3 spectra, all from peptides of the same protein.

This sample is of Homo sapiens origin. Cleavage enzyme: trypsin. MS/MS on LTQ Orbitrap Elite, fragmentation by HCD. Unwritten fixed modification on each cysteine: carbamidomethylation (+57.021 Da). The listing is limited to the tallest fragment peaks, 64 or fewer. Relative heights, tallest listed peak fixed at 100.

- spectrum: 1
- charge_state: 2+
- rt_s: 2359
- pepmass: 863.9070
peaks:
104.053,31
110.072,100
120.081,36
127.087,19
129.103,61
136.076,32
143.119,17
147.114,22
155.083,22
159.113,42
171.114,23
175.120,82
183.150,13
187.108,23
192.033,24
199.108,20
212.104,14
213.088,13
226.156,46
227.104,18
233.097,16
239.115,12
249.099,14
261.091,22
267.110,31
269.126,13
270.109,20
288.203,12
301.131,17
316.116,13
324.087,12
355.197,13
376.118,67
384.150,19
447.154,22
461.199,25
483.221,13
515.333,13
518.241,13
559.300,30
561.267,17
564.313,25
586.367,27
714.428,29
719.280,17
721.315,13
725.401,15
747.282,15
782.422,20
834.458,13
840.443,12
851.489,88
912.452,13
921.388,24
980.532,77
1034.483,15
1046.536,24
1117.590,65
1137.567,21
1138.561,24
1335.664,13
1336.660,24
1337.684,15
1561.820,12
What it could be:
1. MEDAYHEHQANLLR - very strong, 99%
Matched peaks: y1 175.12, y2 288.20, y4 515.33, y5 586.37, y6 714.43, y7 851.49, y8 980.53, y9 1117.59, y9(2+) 559.30, b2 261.09, b3 376.12, b4 447.15, b6 747.28, y7-NH3 834.46, a2 233.10, a6 719.28, int. HE-CO 239.12, int. HE-H2O 249.10, int. HE 267.11, int. YH 301.13, int. EDA 316.12, imm M 104.05, imm H 110.07, imm Y 136.08

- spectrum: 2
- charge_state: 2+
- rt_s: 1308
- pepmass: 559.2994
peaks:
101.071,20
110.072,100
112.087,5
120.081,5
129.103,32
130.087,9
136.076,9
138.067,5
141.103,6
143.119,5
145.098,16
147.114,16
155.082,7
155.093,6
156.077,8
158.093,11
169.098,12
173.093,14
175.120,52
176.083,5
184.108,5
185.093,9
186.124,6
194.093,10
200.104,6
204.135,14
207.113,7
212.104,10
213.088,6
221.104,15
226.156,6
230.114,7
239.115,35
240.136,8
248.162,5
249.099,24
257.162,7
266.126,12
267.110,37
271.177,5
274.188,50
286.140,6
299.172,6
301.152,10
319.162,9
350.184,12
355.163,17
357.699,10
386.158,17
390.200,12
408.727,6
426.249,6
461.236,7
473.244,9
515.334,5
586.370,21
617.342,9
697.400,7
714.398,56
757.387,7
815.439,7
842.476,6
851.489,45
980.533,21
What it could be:
1. HEHQANLLR - very strong, 99%
Matched peaks: y1 175.12, y4 515.33, y5 586.37, y7 851.49, y7(2+) 426.25, y8 980.53, b2 267.11, y1-NH3 158.09, y2-NH3 271.18, y6-NH3 697.40, b2-H2O 249.10, b3-H2O 386.16, a2 239.12, int. QA 200.10, int. HQ 266.13, int. ANL 299.17, imm Q 101.07, imm H 110.07, imm R-NH3 112.09

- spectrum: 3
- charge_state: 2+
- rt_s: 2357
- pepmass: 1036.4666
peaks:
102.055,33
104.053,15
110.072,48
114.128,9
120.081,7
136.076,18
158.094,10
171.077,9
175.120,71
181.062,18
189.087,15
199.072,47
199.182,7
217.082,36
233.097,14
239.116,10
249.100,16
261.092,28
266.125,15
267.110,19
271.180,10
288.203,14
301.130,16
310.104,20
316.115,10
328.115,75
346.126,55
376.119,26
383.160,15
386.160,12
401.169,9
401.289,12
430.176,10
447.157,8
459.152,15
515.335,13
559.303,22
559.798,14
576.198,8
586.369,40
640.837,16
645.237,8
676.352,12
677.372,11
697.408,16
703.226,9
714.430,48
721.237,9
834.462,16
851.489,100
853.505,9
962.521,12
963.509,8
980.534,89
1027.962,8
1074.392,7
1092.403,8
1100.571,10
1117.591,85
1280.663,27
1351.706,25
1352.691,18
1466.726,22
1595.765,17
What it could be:
1. ESEMEDAYHEHQANLLR - very strong, 99%
Matched peaks: y1 175.12, y2 288.20, y3 401.29, y4 515.34, y5 586.37, y6 714.43, y7 851.49, y8 980.53, y9 1117.59, y9(2+) 559.30, y10 1280.66, y10(2+) 640.84, y11 1351.71, y11(2+) 676.35, y12 1466.73, y13 1595.77, b2 217.08, b3 346.13, b6 721.24, b9 1092.40, y1-NH3 158.09, y2-NH3 271.18, y6-NH3 697.41, y7-NH3 834.46, y8-H2O 962.52, y8-NH3 963.51, y9-NH3 1100.57, b2-H2O 199.07, b3-H2O 328.12, b4-H2O 459.15, b6-H2O 703.23, b9-H2O 1074.39, a1 102.06, a2 189.09, prec-NH3(2+) 1027.96, int. EM-CO 233.10, int. HE-CO 239.12, int. HE-H2O 249.10, int. EM 261.09, int. HQ 266.13, int. HE 267.11, int. YH 301.13, int. EDA 316.12, int. MED 376.12, int. YHE 430.18, int. MEDA 447.16, imm M 104.05, imm H 110.07, imm Y 136.08

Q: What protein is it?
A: Splicing factor, proline- and glutamine-rich (SFPQ, P23246).

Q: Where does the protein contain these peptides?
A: ESEMEDAYHEHQANLLR (520-536), MEDAYHEHQANLLR (523-536), HEHQANLLR (528-536).

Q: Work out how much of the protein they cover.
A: The sequence coverage is 17 of 707 residues, equal to 2%.